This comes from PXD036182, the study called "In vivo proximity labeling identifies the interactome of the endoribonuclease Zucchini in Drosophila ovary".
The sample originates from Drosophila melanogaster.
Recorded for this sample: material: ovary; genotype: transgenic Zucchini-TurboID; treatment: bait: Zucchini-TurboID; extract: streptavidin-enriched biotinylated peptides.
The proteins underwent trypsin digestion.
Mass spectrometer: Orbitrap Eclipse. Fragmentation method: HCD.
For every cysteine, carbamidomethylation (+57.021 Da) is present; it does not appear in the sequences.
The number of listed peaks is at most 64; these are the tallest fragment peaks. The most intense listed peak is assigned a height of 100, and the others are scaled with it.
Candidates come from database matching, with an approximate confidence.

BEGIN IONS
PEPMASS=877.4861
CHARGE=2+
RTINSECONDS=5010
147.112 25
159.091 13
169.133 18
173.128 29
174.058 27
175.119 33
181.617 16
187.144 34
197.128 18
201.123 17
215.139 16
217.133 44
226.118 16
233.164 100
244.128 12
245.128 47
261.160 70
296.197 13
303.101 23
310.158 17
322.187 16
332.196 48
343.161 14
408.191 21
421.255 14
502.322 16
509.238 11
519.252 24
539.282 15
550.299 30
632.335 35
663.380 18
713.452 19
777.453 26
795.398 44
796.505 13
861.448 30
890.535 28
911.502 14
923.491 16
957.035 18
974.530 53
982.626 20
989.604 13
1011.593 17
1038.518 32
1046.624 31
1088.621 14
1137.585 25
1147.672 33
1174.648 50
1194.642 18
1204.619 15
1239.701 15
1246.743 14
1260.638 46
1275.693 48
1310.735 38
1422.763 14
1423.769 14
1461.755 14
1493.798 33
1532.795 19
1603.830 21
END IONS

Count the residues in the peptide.
Residues: 15.

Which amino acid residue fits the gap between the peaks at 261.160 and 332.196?
The difference is 71.036, which corresponds to alanine (A), residue mass 71.037.

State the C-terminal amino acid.
That is lysine (K).

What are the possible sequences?
FIAFTSLLNNMELIK
Match confidence: probable, 90%

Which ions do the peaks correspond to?
233.164	a2
261.160	b2
974.530	y8
1174.648	y10
332.196	b3
1275.693	y11
1493.798	y13
861.448	y7
147.112	y1
502.322	y4
1423.769	y12 isotope
1422.763	y12

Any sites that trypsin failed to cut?
Zero.